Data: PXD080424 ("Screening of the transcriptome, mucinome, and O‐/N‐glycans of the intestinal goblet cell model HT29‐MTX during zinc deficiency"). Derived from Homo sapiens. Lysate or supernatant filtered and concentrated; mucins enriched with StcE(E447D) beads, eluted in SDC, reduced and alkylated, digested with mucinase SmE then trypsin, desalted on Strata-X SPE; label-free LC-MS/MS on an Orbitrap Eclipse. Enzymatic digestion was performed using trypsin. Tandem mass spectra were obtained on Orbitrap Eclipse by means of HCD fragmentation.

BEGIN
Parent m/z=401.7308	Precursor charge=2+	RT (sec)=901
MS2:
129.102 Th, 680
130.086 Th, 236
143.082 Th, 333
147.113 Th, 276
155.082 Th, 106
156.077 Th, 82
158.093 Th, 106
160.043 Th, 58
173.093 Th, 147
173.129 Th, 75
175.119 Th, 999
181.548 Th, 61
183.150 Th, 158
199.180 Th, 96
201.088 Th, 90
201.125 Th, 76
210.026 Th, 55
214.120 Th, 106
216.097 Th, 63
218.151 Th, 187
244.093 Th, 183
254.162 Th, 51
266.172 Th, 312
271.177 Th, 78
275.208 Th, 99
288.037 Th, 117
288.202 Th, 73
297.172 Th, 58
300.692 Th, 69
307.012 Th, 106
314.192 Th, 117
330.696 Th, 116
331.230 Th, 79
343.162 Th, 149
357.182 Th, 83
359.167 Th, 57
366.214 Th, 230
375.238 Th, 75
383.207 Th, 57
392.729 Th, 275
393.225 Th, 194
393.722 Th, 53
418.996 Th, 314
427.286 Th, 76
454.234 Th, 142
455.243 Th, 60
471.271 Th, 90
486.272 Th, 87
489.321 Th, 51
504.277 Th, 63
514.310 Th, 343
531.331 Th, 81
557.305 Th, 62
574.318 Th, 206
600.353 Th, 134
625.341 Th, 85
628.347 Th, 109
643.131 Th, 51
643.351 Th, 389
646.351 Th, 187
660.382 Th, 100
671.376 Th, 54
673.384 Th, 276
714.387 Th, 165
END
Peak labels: 175.119 -> y1; 531.331 -> y4; 266.172 -> y4(2+); 660.382 -> y5; 330.696 -> y5(2+); 366.214 -> y6(2+); 143.082 -> b2; 628.347 -> b6; 158.093 -> y1-17; 314.192 -> y2-17; 427.286 -> y3-17; 514.310 -> y4-17; 643.351 -> y5-17; 714.387 -> y6-17; 454.234 -> b5-18; 392.729 -> parent-18(2+); 486.272 -> ESIR internal
Proposed peptides:
1. AAESIRR: 65%
2. another sequence or form: 35%
Precursor neutral mass: 801.447 Da